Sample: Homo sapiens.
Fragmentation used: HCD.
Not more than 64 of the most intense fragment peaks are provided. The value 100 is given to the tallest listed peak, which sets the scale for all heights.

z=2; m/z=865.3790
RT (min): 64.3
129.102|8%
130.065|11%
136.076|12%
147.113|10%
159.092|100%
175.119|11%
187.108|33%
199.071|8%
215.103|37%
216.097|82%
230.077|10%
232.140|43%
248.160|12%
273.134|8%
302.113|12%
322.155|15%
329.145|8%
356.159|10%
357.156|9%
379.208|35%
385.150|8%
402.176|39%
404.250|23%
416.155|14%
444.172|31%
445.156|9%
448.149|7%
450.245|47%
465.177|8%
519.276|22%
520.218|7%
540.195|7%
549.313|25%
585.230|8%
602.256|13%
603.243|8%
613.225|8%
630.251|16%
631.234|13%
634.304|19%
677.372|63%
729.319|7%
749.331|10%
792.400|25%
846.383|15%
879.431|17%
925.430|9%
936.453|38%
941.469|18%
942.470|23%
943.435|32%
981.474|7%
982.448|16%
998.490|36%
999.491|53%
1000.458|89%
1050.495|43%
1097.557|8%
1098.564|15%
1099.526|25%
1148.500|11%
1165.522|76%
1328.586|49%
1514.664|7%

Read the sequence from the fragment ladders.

The precursor ion at m/z 865.3790 carries charge 2+, so its neutral mass is 1728.743 Da.

y ladder as read from the C-terminus, with water plus a proton (19.018) as the base:
y1 175.119: +156.101 = R
y2 232.140: +57.021 = G
y3 379.208: +147.068 = F
y4 450.245: +71.037 = A
y5 549.313: +99.068 = V
y6 677.372: +128.059 = Q
y7 792.400: +115.028 = a gap consistent with D
y8 879.431: +87.031 = S
y9 936.453: +57.022 = G
y10 1050.495: +114.042 = N
y11 1165.522: +115.027 = D
y12 1328.586: +163.064 = Y
y13 1514.664: +186.078 = W
End of the y ladder to MH+: 215.09 = a gap that fits N + T, or Q + S (order open)

Reading the b ions from the N-terminus, with a proton (1.007) as the start:
b2 216.097: +215.090 = a gap that fits N + T, or Q + S (order open)
b3 402.176: +186.079 = W

From these steps alone: <gap 215.090>WYDNGS<gap 115.028>QVAFGR.

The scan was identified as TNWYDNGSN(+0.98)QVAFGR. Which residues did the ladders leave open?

TN weighs 215.091, for the gap of 215.090.
N(+0.98) weighs 115.027, for the gap of 115.028.
Peptide mass: 1728.749 Da (calculated).

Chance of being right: 0.98
Marked peaks: 175.12 = y1, 232.14 = y2, 379.21 = y3, 450.25 = y4, 549.31 = y5, 677.37 = y6, 792.40 = y7, 879.43 = y8, 936.45 = y9, 1050.50 = y10, 1165.52 = y11, 1328.59 = y12, 1514.66 = y13, 216.10 = b2, 402.18 = b3, 1148.50 = y11-NH3, 199.07 = b2-NH3, 385.15 = b3-NH3, 230.08 = internal DN, 465.18 = internal WYD, 136.08 = Imm-Y, 159.09 = Imm-W